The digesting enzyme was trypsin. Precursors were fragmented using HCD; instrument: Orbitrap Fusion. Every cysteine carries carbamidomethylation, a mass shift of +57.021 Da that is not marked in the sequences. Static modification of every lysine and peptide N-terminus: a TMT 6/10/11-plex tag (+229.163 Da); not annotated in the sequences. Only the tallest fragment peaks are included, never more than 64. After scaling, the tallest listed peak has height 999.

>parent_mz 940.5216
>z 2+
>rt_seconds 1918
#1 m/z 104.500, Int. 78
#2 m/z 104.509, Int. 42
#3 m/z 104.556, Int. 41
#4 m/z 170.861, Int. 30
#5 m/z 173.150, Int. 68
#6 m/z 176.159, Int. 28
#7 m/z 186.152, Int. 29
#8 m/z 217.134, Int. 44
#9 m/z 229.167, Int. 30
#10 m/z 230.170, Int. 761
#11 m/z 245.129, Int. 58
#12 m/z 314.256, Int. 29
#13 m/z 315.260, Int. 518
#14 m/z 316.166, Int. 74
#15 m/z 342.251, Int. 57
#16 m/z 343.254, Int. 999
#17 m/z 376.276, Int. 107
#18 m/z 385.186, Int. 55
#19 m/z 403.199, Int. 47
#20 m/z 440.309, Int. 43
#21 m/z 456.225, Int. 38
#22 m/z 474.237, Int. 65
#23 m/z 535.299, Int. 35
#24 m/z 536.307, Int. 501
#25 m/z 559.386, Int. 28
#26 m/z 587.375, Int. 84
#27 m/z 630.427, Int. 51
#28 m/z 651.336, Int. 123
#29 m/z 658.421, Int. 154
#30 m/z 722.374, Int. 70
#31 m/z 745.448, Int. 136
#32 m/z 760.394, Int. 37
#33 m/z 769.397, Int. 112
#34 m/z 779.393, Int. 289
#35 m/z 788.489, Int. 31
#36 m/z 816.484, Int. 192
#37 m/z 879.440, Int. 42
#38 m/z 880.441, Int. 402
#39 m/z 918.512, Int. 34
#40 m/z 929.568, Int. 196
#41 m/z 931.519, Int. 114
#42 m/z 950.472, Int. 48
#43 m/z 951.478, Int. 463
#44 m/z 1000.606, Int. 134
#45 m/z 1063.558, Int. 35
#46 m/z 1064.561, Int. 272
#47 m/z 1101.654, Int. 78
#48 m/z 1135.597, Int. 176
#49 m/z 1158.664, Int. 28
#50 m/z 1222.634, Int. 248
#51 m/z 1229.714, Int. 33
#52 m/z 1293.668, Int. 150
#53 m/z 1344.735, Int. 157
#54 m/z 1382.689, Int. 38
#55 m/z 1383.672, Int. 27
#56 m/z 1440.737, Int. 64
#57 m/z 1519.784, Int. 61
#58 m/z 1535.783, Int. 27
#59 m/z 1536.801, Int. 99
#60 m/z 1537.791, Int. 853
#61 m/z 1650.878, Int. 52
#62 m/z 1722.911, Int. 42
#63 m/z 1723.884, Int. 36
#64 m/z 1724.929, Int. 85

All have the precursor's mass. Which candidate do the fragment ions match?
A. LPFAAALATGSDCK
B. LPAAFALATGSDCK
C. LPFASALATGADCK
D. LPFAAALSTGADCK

C, which is LPFASALATGADCK.

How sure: firm
Explained peaks:
PF-CO internal: 217.134
cleaved tag: 230.170
PF internal: 245.129
a1: 315.260
PFA internal: 316.166
b1: 343.254
y1: 376.276
PFAS internal: 403.199
b2: 440.309
PFASA internal: 474.237
y2: 536.307
a3: 559.386
b3: 587.375
y3: 651.336
b4: 658.421
y4: 722.374
b5: 745.448
y13-H2O 2+: 760.394
y13 2+: 769.397
y5: 779.393
a6: 788.489
b6: 816.484
y6: 880.441
b7: 929.568
precursor-H2O 2+: 931.519
y7: 951.478
b8: 1000.606
y8: 1064.561
b9: 1101.654
y9: 1135.597
b10: 1158.664
y10: 1222.634
b11: 1229.714
y11: 1293.668
b12: 1344.735
y12: 1440.737
y13-H2O: 1519.784
y13: 1537.791